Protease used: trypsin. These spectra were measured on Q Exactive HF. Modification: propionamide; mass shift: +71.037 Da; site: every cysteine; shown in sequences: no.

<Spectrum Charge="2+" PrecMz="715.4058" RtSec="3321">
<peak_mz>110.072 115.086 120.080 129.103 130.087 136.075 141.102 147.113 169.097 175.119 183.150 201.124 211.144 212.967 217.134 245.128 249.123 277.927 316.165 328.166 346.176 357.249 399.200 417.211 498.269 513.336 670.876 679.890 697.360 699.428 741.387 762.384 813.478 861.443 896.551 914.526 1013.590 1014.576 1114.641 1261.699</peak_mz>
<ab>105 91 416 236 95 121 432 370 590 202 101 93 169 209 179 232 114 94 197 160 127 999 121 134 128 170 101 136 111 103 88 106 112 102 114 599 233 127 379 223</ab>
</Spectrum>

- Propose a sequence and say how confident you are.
  APFTVTNSVGVPIK
ID confidence: 0.99

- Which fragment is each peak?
  357.25: y3; 914.53: y9; 169.10: b2; 141.10: a2; 120.08: imm. F; 1114.64: y11; 147.11: y1; 129.10: y1-H2O; 1013.59: y10; 245.13: internal PF; 1261.70: y12; 316.17: b3; 217.13: internal PF-CO; 513.34: y5; 211.14: internal PI; 328.17: internal PFT-H2O; 679.89: y13++; 417.21: b4; 498.27: b5-H2O; 346.18: internal PFT; 399.20: b4-H2O; 249.12: internal FT; 813.48: y8; 699.43: y7; 670.88: y13-H2O++; 183.15: internal PI-CO; 130.09: y1-NH3; 201.12: internal TV

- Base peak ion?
  Peak m/z 357.249 -> y3: the last 3 residues (PIK), charge 1+.

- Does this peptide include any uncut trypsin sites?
  No site was missed.